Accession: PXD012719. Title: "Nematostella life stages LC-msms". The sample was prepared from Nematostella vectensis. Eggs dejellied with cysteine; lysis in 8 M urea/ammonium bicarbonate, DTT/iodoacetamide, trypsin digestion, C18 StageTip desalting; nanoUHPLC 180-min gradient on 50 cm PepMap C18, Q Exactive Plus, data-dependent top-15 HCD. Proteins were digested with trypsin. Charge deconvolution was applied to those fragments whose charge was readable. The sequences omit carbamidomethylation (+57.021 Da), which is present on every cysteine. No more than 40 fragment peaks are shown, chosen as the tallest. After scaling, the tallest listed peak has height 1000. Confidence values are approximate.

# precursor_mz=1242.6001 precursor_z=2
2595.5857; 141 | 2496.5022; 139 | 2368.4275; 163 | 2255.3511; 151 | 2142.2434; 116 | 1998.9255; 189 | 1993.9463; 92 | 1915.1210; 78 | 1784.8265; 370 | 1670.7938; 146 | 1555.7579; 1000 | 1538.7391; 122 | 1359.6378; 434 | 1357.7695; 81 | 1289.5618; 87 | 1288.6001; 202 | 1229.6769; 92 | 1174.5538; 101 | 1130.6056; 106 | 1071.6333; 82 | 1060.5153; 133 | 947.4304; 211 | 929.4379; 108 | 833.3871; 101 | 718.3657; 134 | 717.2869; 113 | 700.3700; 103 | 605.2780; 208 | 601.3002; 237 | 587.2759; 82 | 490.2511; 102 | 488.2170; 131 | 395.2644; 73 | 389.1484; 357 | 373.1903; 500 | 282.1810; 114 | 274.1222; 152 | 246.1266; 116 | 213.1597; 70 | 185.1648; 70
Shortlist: {"VICIDVNDPVANNLNDIDDVEK": "99%"}
Modified residues: only the fixed ones; Formula: C104H170N28O40S; Matched intensity: 76%; Bonds covered: 16 of 21; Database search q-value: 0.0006; Source protein: Inorganic pyrophosphatase (NEMVEDRAFT_v1g191879, A7SNY2); Precursor neutral mass: 2483.186 Da
Explained peaks:
490.2511,y4
605.2780,y5
718.3657,y6
833.3871,y7
947.4304,y8
1060.5153,y9
1174.5538,y10
1288.6001,y11
1359.6378,y12
1555.7579,y14
1670.7938,y15
1784.8265,y16
1998.9255,y18
213.1597,b2
373.1903,b3
601.3002,b5
700.3700,b6
929.4379,b8
1538.7391,y14-17
185.1648,a2
246.1266,int. IC-28
274.1222,int. IC
389.1484,int. CID
488.2170,int. CIDV